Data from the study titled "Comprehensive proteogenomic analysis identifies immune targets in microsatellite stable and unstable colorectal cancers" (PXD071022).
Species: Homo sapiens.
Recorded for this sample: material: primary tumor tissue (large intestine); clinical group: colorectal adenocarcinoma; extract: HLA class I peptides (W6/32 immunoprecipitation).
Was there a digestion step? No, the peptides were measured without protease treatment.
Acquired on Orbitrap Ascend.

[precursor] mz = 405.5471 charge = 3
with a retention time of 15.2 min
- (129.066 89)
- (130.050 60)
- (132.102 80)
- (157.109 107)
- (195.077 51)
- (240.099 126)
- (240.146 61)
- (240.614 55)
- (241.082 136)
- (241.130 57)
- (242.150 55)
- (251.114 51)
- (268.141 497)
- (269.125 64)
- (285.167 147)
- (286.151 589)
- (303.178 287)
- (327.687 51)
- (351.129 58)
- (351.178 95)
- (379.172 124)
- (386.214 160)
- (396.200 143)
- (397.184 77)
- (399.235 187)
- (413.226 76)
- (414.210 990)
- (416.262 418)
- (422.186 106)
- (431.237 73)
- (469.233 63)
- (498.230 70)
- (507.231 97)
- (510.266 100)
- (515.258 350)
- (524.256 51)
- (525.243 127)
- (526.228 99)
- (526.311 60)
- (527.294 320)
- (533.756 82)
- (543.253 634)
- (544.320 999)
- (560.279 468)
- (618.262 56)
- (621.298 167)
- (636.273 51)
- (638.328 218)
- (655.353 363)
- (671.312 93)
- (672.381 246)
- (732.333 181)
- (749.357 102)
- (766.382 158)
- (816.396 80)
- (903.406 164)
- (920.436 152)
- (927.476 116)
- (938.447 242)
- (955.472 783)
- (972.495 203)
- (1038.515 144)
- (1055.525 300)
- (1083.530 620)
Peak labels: 132.102: y1 +L; 416.262: y3 +RQ; 544.320: y4 +Q; 672.381: y5 +Q; 286.151: b2 +RE; 414.210: b3 +Q; 543.253: b4 +E; 671.312: b5 +Q; 955.472: b7 +QR; 1083.530: b8 +Q; 242.150: y2-H2O; 399.235: y3-NH3; 526.311: y4-H2O; 527.294: y4-NH3; 655.353: y5-NH3; 268.141: b2-H2O; 269.125: b2-NH3; 396.200: b3-H2O; 397.184: b3-NH3; 525.243: b4-H2O; 526.228: b4-NH3; 938.447: b7-NH3; 469.233: b7-H2O 2+; 533.756: b8-NH3 2+; 386.214: a3; 515.258: a4; 927.476: a7; 285.167: int. QR; 413.226: int. QQR
Peptide call: REQEQQRQL (confidence 55%); else QEREQQLRQ (confidence 40%)
Neutral mass: 1213.619 Da